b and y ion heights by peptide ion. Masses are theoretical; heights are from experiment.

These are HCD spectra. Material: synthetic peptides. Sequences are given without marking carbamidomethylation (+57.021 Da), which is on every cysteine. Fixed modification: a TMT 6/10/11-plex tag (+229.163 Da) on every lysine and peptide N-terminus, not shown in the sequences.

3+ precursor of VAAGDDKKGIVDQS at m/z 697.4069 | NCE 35
[234.108,4] "y2"
[329.239,72] "b1"
[400.276,40] "b2"
[471.313,24] "b3"
[528.334,8] "b4"
[558.327,12] "b7++"
[643.361,76] "b5"
[666.916,100] "y8++"
[724.430,60] "y9++"
[736.956,8] "b8++"
[758.388,72] "b6"
[810.454,12] "y11++"
[822.008,12] "b10++"
[845.972,8] "y12++"
[881.491,44] "y13++"
[929.056,16] "b12++"
[975.567,8] "y7"

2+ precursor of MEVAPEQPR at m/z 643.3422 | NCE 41
[175.119,41] "y1"
[272.172,51] "y2"
[361.211,39] "b1"
[400.230,40] "y3"
[490.253,100] "b2"
[529.273,3] "y4"
[589.322,74] "b3"
[626.326,25] "y5"
[660.359,92] "b4"
[697.363,21] "y6"
[757.412,4] "b5"
[796.431,24] "y7"
[886.454,16] "b6"
[925.474,13] "y8"
[1014.513,3] "b7"

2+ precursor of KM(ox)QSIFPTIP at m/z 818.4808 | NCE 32
[116.071,6] "y1"
[229.155,6] "y2"
[427.255,11] "y4"
[531.823,30] "b5++"
[574.324,2] "y5"
[587.428,2] "b1"
[605.357,89] "b6++"
[653.883,10] "b7++"
[704.407,100] "b8++"
[760.949,37] "b9++"
[949.554,3] "b4"
[1062.638,10] "b5"
[1209.707,21] "b6"
[1407.807,2] "b8"

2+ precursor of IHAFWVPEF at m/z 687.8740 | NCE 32
[295.129,6] "y2"
[343.254,6] "b1"
[349.713,13] "b4++"
[392.182,100] "y3"
[442.753,28] "b5++"
[480.313,8] "b2"
[491.250,8] "y4"
[492.287,26] "b6++"
[540.813,8] "b7++"
[551.350,16] "b3"
[698.419,40] "b4"
[884.498,48] "b5"
[983.566,61] "b6"

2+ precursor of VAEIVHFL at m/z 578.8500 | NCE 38
[132.102,1] "y1"
[279.170,14] "y2"
[329.239,10] "b1"
[400.276,7] "b2"
[416.229,16] "y3"
[439.768,29] "b6++"
[513.303,2] "b7++"
[515.298,1] "y4"
[529.318,59] "b3"
[642.402,88] "b4"
[741.471,100] "b5"
[878.530,2] "b6"